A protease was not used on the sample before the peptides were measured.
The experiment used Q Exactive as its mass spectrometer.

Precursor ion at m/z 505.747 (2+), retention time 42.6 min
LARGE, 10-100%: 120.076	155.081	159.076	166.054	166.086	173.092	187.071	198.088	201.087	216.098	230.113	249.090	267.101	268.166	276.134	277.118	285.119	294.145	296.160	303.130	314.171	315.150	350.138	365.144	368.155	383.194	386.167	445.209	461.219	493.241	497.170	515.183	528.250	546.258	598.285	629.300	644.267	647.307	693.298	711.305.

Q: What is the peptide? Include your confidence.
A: EAISQSTQF
Chance of being right: 99%
Alternatives: none in contention

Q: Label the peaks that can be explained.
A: 166.086 y1, 294.145 y2, 201.087 b2, 314.171 b3, 276.134 y2-H2O, 277.118 y2-NH3, 296.160 b3-H2O, 383.194 b4-H2O, 598.285 b6-H2O, 173.092 a2, 285.119 internal-SQS-H2O, 303.130 internal-SQS

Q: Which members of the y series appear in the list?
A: y1 and y2.

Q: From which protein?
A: Dystonin (DST, Q03001), residues 6042 to 6050.

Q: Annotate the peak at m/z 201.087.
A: It is b2 at m/z 201.087: the first 2 residues (EA), charge 1+.

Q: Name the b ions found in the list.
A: b2 and b3.